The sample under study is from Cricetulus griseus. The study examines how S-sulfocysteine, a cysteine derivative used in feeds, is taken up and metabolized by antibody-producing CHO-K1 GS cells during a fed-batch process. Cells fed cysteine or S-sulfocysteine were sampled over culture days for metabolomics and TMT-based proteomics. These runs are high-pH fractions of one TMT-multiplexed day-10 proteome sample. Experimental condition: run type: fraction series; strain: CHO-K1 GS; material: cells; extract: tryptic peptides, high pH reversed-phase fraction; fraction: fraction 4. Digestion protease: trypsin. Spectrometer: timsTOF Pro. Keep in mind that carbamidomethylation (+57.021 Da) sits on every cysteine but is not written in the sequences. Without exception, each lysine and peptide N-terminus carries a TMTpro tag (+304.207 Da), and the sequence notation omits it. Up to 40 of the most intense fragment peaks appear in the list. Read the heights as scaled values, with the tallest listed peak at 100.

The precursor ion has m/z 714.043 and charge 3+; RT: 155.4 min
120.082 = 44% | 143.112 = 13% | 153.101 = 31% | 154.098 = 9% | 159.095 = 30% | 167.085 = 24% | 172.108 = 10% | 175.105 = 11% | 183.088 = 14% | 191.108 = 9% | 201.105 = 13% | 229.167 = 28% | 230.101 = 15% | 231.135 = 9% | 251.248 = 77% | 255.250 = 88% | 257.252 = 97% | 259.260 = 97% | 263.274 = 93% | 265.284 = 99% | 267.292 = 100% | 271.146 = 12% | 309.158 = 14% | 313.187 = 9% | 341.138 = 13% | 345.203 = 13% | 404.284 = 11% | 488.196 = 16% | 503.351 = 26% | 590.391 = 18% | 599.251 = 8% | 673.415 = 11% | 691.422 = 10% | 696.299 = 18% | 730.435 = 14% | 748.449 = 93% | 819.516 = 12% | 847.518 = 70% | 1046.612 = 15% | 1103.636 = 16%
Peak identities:
* 599.251 = y(5)
* 696.299 = y(6) +P
* 404.284 = b(1) +V
* 503.351 = b(2) +V
* 691.422 = b(4) +ST
* 748.449 = b(5) +G
* 847.518 = b(6) +V
* 1046.612 = b(8) +QA
* 1103.636 = b(9) +G
* 673.415 = b(4)-18
* 730.435 = b(5)-18
* 120.082 = imm F
Assignment: VVSTGVQAGIPMPCFTTA
Match probability: 0.99
PTMs: only the fixed ones
Calculated monoisotopic mass: 2139.1029 Da
Explained intensity: 26%
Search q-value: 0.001
Neutral mass: 2139.107 Da
Cleavage: one end was not made by the enzyme
Residues the ladder does not order: S3-T4, Q7-A8, I10-M12, C14-A18